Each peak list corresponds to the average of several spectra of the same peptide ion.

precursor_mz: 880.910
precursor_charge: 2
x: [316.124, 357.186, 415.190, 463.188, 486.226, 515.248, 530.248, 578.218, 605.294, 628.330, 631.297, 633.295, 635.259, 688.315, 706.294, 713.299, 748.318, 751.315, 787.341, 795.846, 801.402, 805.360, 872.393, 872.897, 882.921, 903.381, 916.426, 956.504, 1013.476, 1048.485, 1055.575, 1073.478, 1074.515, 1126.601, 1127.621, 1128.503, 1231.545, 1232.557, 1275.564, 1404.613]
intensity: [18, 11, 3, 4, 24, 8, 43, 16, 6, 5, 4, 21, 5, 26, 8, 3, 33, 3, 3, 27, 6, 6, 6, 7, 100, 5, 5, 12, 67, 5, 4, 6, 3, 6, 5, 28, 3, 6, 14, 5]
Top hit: AVWEFDPDLGTPEER
Est. probability: 99%
Other possibilities: none found
Modifications: none | Chemical formula: C79H113N19O27 | Explained intensity: 68%
Annotation: internal WE = 316.12; b3 = 357.19; y3-H2O = 415.19; internal WEF = 463.19; b4 = 486.23; y4 = 530.25; internal WEFD = 578.22; a5 = 605.29; y5 = 631.30; b5 = 633.30; y6 = 688.32; b6 = 748.32; y13-NH3 2+ = 787.34; y13 2+ = 795.85; y7 = 801.40; p-NH3 2+ = 872.39; p-NH3 2+ isotope = 872.90; y8 = 916.43; y9 = 1013.48; b9 = 1073.48; y10 = 1128.50; b11 = 1231.55; y11 = 1275.56; y12 = 1404.61

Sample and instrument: The sample was obtained from Zea mays. The technique used to fragment the peptides was CID.